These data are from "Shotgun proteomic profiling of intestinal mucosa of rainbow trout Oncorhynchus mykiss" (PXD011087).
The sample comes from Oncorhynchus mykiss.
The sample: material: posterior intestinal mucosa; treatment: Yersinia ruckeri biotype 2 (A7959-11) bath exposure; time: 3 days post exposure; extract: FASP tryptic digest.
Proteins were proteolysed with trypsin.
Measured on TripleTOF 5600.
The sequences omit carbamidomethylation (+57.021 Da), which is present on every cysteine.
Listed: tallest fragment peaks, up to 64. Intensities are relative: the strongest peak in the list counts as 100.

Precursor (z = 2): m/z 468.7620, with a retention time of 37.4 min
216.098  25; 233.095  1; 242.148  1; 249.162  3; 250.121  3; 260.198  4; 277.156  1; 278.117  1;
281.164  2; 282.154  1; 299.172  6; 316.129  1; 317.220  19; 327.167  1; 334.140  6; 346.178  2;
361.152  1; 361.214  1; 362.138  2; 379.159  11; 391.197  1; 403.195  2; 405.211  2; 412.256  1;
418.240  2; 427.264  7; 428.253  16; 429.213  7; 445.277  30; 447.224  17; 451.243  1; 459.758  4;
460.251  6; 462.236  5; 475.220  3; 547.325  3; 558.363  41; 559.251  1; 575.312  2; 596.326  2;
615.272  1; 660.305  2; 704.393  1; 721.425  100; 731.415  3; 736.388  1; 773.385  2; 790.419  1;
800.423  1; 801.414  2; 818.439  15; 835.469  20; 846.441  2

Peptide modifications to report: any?
The answer is no.

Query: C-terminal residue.
Lysine (K).

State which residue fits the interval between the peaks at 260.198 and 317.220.
Gap of 57.022 observed, consistent with residue mass 57.021 for glycine (G).

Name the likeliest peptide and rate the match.
TNYIQGIK 0.99

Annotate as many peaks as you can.
721.425 (y6); 558.363 (y5); 445.277 (y4); 216.098 (b2); 835.469 (y7); 317.220 (y3); 428.253 (y4-NH3); 818.439 (y7-NH3); 379.159 (b3); 427.264 (y4-H2O); 460.251 (precursor-NH3++); 299.172 (int. IQG); 462.236 (int. YIQG); 459.758 (precursor-H2O++); 260.198 (y2); 249.162 (int. YI-CO); 475.220 (b4-NH3); 660.305 (b6-NH3); 362.138 (b3-NH3); 773.385 (b7-NH3); 418.240 (y7++); 391.197 (int. NYI); 242.148 (int. IQ); 412.256 (int. IQGI); 790.419 (b7); 277.156 (int. YI); 704.393 (y6-NH3); 361.152 (b3-H2O); 361.214 (y6++)

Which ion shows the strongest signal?
m/z 721.425 = y6; the last 6 residues (YIQGIK), charge 1+.

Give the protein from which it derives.
Cytosolic non-specific dipeptidase (LOC110496332, A0A060YAB1), residues 485 to 492; it is shared, with other genes numbering 1.

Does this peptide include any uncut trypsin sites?
There are none.

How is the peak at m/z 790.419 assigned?
You are looking at b7 at m/z 790.419, which corresponds to the first 7 residues (TNYIQGI), charge 1+.